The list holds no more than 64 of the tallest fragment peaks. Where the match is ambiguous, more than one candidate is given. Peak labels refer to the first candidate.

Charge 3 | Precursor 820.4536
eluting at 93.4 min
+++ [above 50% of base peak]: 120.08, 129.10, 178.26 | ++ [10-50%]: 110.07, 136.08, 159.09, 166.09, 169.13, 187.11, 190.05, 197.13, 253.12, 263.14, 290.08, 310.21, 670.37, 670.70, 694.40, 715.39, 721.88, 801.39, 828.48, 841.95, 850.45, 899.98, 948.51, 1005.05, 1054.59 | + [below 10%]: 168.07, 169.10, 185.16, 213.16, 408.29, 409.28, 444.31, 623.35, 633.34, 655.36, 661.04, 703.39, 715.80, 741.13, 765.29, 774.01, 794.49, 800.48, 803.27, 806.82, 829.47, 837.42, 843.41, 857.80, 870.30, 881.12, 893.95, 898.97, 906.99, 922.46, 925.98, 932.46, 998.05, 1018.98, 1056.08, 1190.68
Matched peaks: F immonium (120.08); y2 (253.12); b19++ (1054.59); b15++ (850.45); b8 (828.48); b18++ (1005.05); W immonium (159.09); b7 (715.39); b17++ (948.51); int PVL (310.21); y1 (166.09); b13++ (721.88); b16++ (898.97); b12-H2O++ (655.36); int PVLV (409.28); a8 (800.48)
Interpretation: (ac)-AARVGAFLKNAWDKEPVLVVSF, fairly confident, 90%
Modifications: acetylation on the N-terminus; Molecular formula: C116H179N29O30; Theoretical neutral mass: 2458.3373 Da; Mass error: +0.7 ppm; Share of listed intensity explained: 34%; Protein: NADH dehydrogenase [ubiquinone] 1 alpha subcomplex subunit 3 (NDUFA3, O95167); Protein positions: 2-23; Neutral mass: 2458.339 Da

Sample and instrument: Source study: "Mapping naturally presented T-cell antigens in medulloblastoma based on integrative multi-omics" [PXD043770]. Species: Homo sapiens. Recorded for this sample: material: brain tumor tissue; clinical group: medulloblastoma; extract: HLA class II immunoprecipitation (Tü39 and L243). The analysis was done without digesting the sample with a protease. Instrument used: Orbitrap Fusion Lumos. Fragmentation used: HCD.